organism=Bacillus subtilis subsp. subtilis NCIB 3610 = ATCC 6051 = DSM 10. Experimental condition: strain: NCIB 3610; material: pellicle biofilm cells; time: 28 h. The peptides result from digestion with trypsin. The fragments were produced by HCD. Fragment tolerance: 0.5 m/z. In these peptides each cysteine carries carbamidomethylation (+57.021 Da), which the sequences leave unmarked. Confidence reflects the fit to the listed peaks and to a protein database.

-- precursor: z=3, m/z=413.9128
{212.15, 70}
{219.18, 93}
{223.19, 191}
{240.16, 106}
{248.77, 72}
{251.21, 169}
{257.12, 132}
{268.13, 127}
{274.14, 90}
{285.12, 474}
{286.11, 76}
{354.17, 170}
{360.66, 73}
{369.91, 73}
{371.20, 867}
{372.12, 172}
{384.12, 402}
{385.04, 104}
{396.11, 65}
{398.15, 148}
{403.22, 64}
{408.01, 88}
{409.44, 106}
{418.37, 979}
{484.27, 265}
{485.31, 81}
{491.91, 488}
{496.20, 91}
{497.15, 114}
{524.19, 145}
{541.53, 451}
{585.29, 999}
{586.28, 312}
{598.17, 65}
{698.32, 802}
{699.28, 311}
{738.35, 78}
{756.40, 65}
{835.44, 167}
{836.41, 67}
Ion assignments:
* 585.29 = y5
* 418.37 = y7++
* 371.20 = y3
* 698.32 = y6
* 491.91 = y8++
* 541.53 = y9++
* 586.28 = y5 isotope
* 699.28 = y6 isotope
* 484.27 = y4
* 372.12 = y3 isotope
* 354.17 = y3-NH3
* 835.44 = y7
* 524.19 = b5-H2O or b10-H2O++
* 257.12 = y2-NH3
* 409.44 = y7-H2O++
* 240.16 = b3-H2O
* 274.14 = y2
* 408.01 = parent-H2O+++
* 485.31 = y4 isotope
* 738.35 = b7-H2O
* 836.41 = y7 isotope
* 756.40 = b7
Likeliest peptide: GTVFHITLPVR
Conf.: 0.99
Theoretical neutral mass: 1238.7135 Da | Mass error: +2.4 ppm | Bond coverage: 8 of 10 | Species: Bacillus subtilis | Measured neutral mass: 1238.717 Da